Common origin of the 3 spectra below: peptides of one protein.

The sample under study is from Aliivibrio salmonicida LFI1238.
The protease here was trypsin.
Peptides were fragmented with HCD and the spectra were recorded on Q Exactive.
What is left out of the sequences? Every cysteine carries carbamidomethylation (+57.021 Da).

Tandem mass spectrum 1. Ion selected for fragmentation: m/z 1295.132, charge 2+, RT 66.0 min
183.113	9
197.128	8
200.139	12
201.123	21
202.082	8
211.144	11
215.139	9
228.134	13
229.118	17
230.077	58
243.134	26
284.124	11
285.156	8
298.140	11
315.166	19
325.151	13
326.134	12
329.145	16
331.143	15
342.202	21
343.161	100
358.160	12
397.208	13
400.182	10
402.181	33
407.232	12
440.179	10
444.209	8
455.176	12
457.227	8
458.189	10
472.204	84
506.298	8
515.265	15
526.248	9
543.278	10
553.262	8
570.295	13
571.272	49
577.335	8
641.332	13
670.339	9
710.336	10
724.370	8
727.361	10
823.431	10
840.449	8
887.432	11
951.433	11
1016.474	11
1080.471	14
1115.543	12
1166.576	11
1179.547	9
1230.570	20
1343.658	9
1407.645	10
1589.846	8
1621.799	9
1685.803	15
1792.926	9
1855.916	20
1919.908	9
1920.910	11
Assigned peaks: 407.232 (y3), 570.295 (y4), 641.332 (y5), 951.433 (y7), 1080.471 (y8), 1179.547 (y9), 1407.645 (y11), 1919.908 (y16), 230.077 (b2), 343.161 (b3), 472.204 (b4), 571.272 (b5), 670.339 (b6), 727.361 (b7), 840.449 (b8), 506.298 (y4-CH4SO), 577.335 (y5-CH4SO), 724.370 (y6-CH4SO), 887.432 (y7-CH4SO), 1016.474 (y8-CH4SO), 1230.570 (y10-CH4SO), 1343.658 (y11-CH4SO), 1685.803 (y14-CH4SO), 1855.916 (y16-CH4SO), 1115.543 (y19-NH3²⁺), 325.151 (b3-H2O), 326.134 (b3-NH3), 455.176 (b4-NH3), 553.262 (b5-H2O), 710.336 (b7-NH3), 1621.799 (b15-NH3), 202.082 (a2), 315.166 (a3), 444.209 (a4), 543.278 (a5), 200.139 (int. IN-CO), 201.123 (int. DI-CO), 215.139 (int. IE-CO), 228.134 (int. IN), 229.118 (int. DI), 243.134 (int. IE), 285.156 (int. GIN), 342.202 (int. IEV), 358.160 (int. DIE), 400.182 (int. GIND), 457.227 (int. DIEV), 1920.910 (y16 13C)
Proposed peptides:
* NDIEVVGINDLIDVEYM[+15.9949]AYM[+15.9949]LK, probability 0.99

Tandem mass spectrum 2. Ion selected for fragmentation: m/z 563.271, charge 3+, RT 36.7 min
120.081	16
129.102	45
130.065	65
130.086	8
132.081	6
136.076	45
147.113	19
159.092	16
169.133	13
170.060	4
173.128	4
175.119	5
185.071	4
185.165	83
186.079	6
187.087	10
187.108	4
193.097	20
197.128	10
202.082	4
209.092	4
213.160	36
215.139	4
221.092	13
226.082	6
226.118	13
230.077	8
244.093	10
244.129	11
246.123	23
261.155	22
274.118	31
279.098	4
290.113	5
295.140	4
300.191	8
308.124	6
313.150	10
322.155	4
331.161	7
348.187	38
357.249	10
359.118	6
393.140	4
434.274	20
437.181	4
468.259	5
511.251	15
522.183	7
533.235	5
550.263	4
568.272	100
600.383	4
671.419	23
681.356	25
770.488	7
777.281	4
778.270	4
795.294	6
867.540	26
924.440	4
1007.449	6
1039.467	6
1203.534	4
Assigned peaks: 147.113 (y1), 261.155 (y2), 348.187 (y3), 511.251 (y4), 568.272 (y5), 681.356 (y6), 924.440 (y8), 1039.467 (y9), 213.160 (b2), 300.191 (b3), 1007.449 (b8), 129.102 (y1-H2O), 130.086 (y1-NH3), 244.129 (y2-NH3), 331.161 (y3-NH3), 550.263 (y5-H2O), 468.259 (b4-H2O), 185.165 (a2), 187.108 (int. VS), 193.097 (int. GY-CO), 202.082 (int. SN), 221.092 (int. GY), 226.082 (int. NE-H2O), 230.077 (int. DN), 244.093 (int. NE), 246.123 (int. SW-CO), 274.118 (int. SW), 279.098 (int. YD), 290.113 (int. GYS-H2O), 308.124 (int. GYS), 359.118 (int. DNE), 393.140 (int. YDN), 437.181 (int. SWY), 522.183 (int. YDNE), 136.076 (imm Y), 159.092 (imm W)
Proposed peptides:
* LVSWYDNEIGYSNK, probability 0.99
Further peaks fit a co-eluting peptide: AGMPVAQLLAR, charge 2, m/z 563.82; its peaks: 175.119 (y1), 600.383 (y5), 671.419 (y6), 770.488 (y7), 867.540 (y8)

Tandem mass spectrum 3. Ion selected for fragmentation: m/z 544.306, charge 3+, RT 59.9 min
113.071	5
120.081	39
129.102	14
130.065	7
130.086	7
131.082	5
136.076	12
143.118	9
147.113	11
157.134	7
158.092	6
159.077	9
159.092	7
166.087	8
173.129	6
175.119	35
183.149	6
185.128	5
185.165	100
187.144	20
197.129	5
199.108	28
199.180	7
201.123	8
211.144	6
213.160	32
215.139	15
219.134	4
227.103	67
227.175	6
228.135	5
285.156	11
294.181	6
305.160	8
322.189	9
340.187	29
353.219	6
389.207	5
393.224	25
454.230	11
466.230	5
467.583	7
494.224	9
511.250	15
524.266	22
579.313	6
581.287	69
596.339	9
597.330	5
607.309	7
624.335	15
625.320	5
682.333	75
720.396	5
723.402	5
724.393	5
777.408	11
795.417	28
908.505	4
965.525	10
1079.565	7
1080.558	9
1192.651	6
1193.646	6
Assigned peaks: 175.119 (y1), 322.189 (y2), 393.224 (y3), 524.266 (y4), 581.287 (y5), 682.333 (y6), 795.417 (y7), 908.505 (y8), 965.525 (y9), 1079.565 (y10), 1192.651 (y11), 213.160 (b2), 723.402 (b7), 158.092 (y1-NH3), 305.160 (y2-NH3), 777.408 (y7-H2O), 389.207 (y7-H2O²⁺), 185.165 (a2), 131.082 (int. TG-CO), 159.077 (int. TG), 183.149 (int. IP-CO), 187.144 (int. LT-CO), 197.129 (int. LT-H2O), 199.108 (int. PE-CO), 199.180 (int. LL-CO), 211.144 (int. IP), 215.139 (int. LT), 227.103 (int. PE), 227.175 (int. LL), 228.135 (int. LN), 285.156 (int. LNG), 340.187 (int. IPE), 454.230 (int. PELN), 511.250 (int. PELNG), 624.335 (int. PELNGL), 120.081 (imm F), 1193.646 (y11 13C)
Proposed peptides:
* VIPELNGLLTGMAFR, probability 0.99

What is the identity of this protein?
Glyceraldehyde-3-phosphate dehydrogenase (gap, B6ENP0).

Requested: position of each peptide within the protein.
NDIEVVGINDLIDVEYMAYMLK (25-46), VIPELNGLLTGMAFR (217-231), LVSWYDNEIGYSNK (307-320).

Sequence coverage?
Coverage by residue: 51 of 330 (15%).